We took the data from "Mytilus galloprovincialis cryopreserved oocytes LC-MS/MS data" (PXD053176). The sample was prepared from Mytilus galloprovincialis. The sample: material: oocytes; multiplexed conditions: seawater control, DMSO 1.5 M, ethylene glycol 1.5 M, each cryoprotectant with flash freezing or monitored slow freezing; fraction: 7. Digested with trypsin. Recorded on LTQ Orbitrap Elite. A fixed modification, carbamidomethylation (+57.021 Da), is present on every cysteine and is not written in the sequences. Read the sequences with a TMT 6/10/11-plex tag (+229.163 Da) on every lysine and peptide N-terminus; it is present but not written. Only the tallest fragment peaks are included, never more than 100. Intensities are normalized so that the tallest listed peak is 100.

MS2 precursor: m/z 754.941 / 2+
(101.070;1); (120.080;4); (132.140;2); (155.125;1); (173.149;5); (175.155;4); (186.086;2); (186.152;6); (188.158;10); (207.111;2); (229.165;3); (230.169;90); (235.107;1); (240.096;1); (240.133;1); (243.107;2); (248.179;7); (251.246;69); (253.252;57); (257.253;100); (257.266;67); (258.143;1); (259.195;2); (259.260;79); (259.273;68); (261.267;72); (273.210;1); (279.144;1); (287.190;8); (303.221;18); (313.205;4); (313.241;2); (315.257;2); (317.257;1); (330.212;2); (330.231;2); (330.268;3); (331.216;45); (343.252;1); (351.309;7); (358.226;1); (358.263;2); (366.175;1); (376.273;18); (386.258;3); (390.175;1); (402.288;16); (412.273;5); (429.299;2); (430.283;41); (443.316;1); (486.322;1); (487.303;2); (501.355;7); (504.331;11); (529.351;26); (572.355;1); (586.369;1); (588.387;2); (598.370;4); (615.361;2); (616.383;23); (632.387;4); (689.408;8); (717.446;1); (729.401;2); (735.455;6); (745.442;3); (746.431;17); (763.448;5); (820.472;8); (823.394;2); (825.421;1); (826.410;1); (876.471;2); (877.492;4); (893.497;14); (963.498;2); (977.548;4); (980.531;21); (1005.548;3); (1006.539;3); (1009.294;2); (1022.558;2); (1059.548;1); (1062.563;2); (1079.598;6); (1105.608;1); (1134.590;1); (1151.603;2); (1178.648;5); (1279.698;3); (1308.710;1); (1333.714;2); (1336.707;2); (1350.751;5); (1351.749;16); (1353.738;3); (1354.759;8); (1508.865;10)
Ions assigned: {"y1 +K": 376.273, "y2 +Q": 504.331, "y3 +Q": 632.387, "y4 +G": 689.408, "y5 +G": 746.431, "y6 +F": 893.497, "y7 +S": 980.531, "y8 +V": 1079.598, "b1 +T": 331.216, "b2 +V": 430.283, "b3 +V": 529.351, "b4 +S": 616.383, "b5 +F": 763.448, "b6 +G": 820.472, "b7 +G": 877.492, "b8 +Q": 1005.548, "y1-H2O": 358.263, "y2-H2O": 486.322, "y2-NH3": 487.303, "y3-NH3": 615.361, "y5-NH3": 729.401, "y6-NH3": 876.471, "y7-NH3": 963.498, "y8-NH3": 1062.563, "b2-H2O": 412.273, "b4-H2O": 598.370, "b5-H2O": 745.442, "a1": 303.221, "a2": 402.288, "a3": 501.355, "a4": 588.387, "a5": 735.455, "precursor": 1508.865, "internal-GGQ": 243.107, "internal-FGGQ": 390.175, "imm Q": 101.070, "imm F": 120.080, "tag ion": 230.169}
Candidates:
#1 TVVSFGGQQK (prob. 99%)
Chemical formula: C62[13C]8H115N15[15N]2O19
Share of listed intensity explained: 40%
Precursor neutral mass: 1507.867 Da